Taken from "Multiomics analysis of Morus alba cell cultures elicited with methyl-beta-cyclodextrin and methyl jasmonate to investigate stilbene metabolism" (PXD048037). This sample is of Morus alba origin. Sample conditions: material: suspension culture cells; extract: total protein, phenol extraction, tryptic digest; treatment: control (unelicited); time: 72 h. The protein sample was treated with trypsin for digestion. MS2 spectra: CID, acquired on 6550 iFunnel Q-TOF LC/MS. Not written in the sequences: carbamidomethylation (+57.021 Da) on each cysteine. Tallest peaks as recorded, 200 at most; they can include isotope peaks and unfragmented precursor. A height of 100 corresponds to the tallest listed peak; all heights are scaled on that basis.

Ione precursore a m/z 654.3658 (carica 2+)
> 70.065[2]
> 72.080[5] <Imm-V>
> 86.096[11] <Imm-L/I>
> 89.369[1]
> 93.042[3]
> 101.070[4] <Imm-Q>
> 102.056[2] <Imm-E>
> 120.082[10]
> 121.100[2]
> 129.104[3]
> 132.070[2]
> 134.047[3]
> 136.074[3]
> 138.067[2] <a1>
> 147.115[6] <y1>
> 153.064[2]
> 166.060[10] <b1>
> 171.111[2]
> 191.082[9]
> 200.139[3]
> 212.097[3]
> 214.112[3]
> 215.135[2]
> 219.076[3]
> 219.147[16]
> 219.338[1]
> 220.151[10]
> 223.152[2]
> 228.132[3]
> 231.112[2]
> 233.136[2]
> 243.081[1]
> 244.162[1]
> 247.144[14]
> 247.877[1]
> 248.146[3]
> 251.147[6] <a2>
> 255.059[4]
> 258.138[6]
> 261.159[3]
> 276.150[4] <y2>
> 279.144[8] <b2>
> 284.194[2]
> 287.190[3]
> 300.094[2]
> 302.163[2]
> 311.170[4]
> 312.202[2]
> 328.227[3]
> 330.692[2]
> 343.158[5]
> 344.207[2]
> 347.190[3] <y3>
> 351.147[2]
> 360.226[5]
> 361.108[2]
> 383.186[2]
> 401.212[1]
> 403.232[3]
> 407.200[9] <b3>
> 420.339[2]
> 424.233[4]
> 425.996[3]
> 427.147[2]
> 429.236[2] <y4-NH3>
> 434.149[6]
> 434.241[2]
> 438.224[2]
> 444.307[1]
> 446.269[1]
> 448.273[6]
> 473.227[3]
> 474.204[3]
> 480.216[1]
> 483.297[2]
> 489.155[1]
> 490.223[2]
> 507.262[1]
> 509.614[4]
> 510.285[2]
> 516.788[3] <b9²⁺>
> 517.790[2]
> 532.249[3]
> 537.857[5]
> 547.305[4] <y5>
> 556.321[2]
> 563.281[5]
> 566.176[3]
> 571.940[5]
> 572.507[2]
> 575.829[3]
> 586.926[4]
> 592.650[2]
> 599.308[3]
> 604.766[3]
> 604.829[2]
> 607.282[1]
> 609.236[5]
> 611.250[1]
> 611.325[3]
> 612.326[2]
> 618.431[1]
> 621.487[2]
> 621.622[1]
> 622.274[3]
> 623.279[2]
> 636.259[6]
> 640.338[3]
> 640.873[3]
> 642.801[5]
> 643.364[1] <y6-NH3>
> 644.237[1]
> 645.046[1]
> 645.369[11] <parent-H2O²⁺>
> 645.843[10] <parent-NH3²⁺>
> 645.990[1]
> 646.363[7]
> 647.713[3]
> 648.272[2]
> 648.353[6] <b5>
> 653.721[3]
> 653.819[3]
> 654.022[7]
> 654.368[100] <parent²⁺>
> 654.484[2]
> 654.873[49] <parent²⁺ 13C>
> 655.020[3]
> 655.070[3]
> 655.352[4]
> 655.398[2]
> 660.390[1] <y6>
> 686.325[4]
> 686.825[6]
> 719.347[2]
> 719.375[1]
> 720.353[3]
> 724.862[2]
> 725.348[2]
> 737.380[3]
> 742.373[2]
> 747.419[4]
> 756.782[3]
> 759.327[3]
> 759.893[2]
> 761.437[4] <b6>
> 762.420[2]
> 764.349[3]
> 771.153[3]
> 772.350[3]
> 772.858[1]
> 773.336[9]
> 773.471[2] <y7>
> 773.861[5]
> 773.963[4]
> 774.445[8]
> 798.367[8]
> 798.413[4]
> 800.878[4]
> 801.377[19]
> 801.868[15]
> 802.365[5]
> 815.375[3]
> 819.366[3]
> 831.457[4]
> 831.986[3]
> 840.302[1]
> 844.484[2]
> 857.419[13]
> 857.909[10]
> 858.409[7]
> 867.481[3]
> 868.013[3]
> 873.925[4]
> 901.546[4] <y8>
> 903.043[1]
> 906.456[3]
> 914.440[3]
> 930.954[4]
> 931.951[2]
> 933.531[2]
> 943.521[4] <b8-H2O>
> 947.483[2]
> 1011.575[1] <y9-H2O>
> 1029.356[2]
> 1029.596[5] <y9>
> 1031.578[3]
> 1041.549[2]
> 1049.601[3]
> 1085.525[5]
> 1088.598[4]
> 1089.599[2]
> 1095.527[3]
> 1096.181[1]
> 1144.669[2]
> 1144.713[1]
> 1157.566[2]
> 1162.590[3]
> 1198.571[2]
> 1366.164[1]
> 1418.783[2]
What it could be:
- [+27.9949]-HIQQLLTVAEK 0.80